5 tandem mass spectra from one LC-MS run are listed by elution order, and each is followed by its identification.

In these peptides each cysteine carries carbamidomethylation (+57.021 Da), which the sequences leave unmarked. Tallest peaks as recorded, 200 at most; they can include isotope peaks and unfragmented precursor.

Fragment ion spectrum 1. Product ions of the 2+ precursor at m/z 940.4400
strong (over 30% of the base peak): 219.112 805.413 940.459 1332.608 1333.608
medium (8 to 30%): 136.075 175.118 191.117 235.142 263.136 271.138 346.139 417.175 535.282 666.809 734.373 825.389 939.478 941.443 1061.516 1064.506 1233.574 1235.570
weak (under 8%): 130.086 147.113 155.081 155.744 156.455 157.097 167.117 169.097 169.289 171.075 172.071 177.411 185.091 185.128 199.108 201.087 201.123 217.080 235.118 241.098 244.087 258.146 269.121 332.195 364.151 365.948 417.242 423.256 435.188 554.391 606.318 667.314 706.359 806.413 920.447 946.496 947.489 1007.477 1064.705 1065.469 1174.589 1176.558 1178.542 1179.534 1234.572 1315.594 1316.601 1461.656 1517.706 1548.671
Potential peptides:
  FALSEPGNGSDAGAASTTAR, high
Modified residues: none; Formula: C77H122N24O31
Ion assignments: [(175.118, "y1"), (535.282, "y5"), (606.318, "y6"), (734.373, "y8"), (805.413, "y9"), (920.447, "y10"), (1007.477, "y11"), (1064.506, "y12"), (1178.542, "y13"), (1235.570, "y14"), (1332.608, "y15"), (666.809, "y15²⁺"), (1461.656, "y16"), (1548.671, "y17"), (219.112, "b2"), (332.195, "b3"), (1315.594, "y15-NH3"), (191.117, "a2"), (155.081, "int PG"), (172.071, "int GN"), (185.128, "int AL"), (201.123, "int LS"), (217.080, "int SE"), (271.138, "int AGAA"), (667.314, "y15²⁺ M+1"), (806.413, "y9 M+1"), (1316.601, "y15-NH3 M+1"), (1333.608, "y15 M+1")]

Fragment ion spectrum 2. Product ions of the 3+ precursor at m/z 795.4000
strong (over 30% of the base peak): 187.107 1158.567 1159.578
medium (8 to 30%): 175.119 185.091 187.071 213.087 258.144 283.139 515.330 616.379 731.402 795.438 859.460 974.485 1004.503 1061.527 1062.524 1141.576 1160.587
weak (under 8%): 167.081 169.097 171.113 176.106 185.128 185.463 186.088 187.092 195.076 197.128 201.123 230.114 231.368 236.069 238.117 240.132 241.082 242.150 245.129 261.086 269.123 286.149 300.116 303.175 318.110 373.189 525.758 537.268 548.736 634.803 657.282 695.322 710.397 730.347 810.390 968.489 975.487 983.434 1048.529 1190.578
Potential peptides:
  SVAPANSALGQTQPSDQDTLVQR with an M+1 precursor, fairly high
Modified residues: none; Formula: C98H163N31O38
Ion assignments: [(175.119, "y1"), (303.175, "y2"), (515.330, "y4"), (616.379, "y5"), (731.402, "y6"), (859.460, "y7"), (974.485, "y8"), (1061.527, "y9"), (1158.567, "y10"), (187.107, "b2"), (258.144, "b3"), (286.149, "y2-NH3"), (169.097, "b2-H2O"), (240.132, "b3-H2O"), (167.081, "int PS-H2O"), (171.113, "int VA"), (185.091, "int PS"), (185.128, "int AL"), (186.088, "int AN"), (230.114, "int QT"), (242.150, "int ALG"), (283.139, "int PAN"), (300.116, "int PSD"), (975.487, "y8 M+1"), (1062.524, "y9 M+1"), (1159.578, "y10 M+1"), (1160.587, "y10 M+2")]

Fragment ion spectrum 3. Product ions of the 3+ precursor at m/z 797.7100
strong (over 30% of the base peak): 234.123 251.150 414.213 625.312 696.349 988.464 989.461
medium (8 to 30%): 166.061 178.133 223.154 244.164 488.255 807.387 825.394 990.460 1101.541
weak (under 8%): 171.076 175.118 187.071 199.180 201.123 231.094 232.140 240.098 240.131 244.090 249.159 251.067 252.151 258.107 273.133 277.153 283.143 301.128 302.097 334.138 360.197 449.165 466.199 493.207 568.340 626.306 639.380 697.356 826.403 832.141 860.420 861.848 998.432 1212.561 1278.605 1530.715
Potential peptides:
  LHYLGEFGEDQIYEAHQQGR with an M+1 precursor, fairly high
Modified residues: none; Formula: C106H152N30O34
Ion assignments: [(175.118, "y1"), (232.140, "y2"), (360.197, "y3"), (488.255, "y4"), (625.312, "y5"), (696.349, "y6"), (825.394, "y7"), (988.464, "y8"), (1101.541, "y9"), (251.150, "b2"), (414.213, "b3"), (860.420, "b7"), (807.387, "y7-H2O"), (1212.561, "y10-NH3"), (223.154, "a2"), (187.071, "int GE"), (244.090, "int DQ"), (249.159, "int YL-CO"), (273.133, "int HY-CO"), (277.153, "int YL"), (301.128, "int HY"), (302.097, "int GED"), (334.138, "int GEF"), (449.165, "int FGED"), (252.151, "b2 M+1"), (697.356, "y6 M+1"), (826.403, "y7 M+1"), (989.461, "y8 M+1"), (990.460, "y8 M+2")]

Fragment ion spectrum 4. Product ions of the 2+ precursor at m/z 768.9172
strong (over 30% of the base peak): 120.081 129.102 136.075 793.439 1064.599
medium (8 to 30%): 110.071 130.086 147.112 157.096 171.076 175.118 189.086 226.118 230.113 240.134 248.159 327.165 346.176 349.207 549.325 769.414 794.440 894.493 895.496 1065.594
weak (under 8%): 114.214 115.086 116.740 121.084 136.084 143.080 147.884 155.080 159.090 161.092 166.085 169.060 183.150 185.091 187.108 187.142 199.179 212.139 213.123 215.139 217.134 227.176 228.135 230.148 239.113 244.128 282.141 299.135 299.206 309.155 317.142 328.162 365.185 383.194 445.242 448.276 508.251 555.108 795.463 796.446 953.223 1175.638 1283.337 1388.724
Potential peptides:
  GVSTQGLTPFTVTTK, high
Modified residues: none; Formula: C68H113N17O23
Ion assignments: [(147.112, "y1"), (248.159, "y2"), (349.207, "y3"), (448.276, "y4"), (549.325, "y5"), (793.439, "y7"), (894.493, "y8"), (1064.599, "y10"), (157.096, "b2"), (244.128, "b3"), (130.086, "y1-NH3"), (230.148, "y2-H2O"), (1175.638, "y11-NH3"), (226.118, "b3-H2O"), (327.165, "b4-H2O"), (129.102, "a2"), (161.092, "int ST-CO"), (171.076, "int ST-H2O"), (187.108, "int VS"), (187.142, "int LT-CO"), (189.086, "int ST"), (215.139, "int LT"), (230.113, "int TQ"), (299.135, "int STQ-H2O"), (317.142, "int STQ"), (328.162, "int TPF-H2O"), (346.176, "int TPF"), (445.242, "int PFTV"), (120.081, "imm F"), (121.084, "imm F M+1"), (794.440, "y7 M+1"), (895.496, "y8 M+1"), (1065.594, "y10 M+1")]

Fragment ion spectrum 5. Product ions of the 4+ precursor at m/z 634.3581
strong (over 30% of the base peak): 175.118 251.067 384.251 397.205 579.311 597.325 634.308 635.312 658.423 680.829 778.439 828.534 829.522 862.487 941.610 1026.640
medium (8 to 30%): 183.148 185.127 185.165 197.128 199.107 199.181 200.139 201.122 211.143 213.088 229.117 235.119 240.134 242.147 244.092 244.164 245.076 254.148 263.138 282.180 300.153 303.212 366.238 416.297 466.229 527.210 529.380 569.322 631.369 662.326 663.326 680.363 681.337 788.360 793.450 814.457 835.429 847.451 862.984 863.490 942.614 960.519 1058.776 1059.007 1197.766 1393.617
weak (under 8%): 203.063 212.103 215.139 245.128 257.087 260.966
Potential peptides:
  IPALDSLTPANEDQKIGIEIIKR, high
Modified residues: none; Formula: C112H192N30O36
Ion assignments: [(175.118, "y1"), (303.212, "y2"), (416.297, "y3"), (529.380, "y4"), (658.423, "y5"), (828.534, "y7"), (941.610, "y8"), (1197.766, "y10"), (778.439, "y13²⁺"), (862.487, "y15²⁺"), (211.143, "b2"), (282.180, "b3"), (597.325, "b6"), (200.139, "y3-NH3²⁺"), (579.311, "b6-H2O"), (793.450, "b8-H2O"), (183.148, "a2"), (185.127, "int AL"), (197.128, "int LT-H2O"), (199.107, "int TP"), (201.122, "int SL"), (215.139, "int LT"), (229.117, "int LD"), (244.092, "int NE"), (245.076, "int ED"), (300.153, "int ALD"), (397.205, "int PALD"), (527.210, "int PANED"), (862.984, "y15²⁺ M+1"), (863.490, "y15²⁺ M+2"), (942.614, "y8 M+1")]

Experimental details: Sample organism: Homo sapiens. Conditions of this sample: material: colon mucosa biopsy (sigmoid); clinical group: ulcerative colitis (non-inflamed tissue); method: nanoLC C18, Q Exactive Plus, positive DDA, label-free. The method of fragmentation was HCD.